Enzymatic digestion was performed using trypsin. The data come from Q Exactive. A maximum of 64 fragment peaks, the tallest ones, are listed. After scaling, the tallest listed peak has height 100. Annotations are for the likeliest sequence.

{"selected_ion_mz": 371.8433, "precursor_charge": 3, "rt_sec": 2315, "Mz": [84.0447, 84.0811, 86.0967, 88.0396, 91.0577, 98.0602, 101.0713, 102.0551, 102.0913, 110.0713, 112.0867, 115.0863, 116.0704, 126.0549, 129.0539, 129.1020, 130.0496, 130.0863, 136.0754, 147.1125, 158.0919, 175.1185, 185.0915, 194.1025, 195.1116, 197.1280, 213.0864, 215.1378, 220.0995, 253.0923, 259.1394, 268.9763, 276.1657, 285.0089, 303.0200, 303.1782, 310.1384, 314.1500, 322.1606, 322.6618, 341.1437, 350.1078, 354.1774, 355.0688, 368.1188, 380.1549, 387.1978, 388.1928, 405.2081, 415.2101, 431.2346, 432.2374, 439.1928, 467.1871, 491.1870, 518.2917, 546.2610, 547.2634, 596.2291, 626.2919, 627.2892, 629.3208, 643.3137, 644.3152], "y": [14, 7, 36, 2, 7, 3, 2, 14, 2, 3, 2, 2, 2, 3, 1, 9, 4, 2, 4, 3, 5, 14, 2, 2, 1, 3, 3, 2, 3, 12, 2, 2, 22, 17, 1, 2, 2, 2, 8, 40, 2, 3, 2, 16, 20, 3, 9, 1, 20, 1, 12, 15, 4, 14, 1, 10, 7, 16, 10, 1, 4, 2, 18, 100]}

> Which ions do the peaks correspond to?
y1 +R = 175.12, y2 +T = 276.17, y3 +E = 405.21, y4 +L = 518.29, b2 +DH = 253.09, b3 +D = 368.12, b4 +V = 467.19, b5 +E = 596.23, y1-NH3 = 158.09, y2-NH3 = 259.14, y3-H2O = 387.20, y3-H2O²⁺ = 194.10, y5-H2O = 629.32, b3-H2O = 350.11, a1 = 88.04, a4 = 439.19, imm. E-H2O = 84.04, imm. L/I = 86.10, imm. E = 102.06, imm. H = 110.07, imm. R-NH3 = 112.09

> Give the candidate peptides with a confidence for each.
DHDVELETR, secure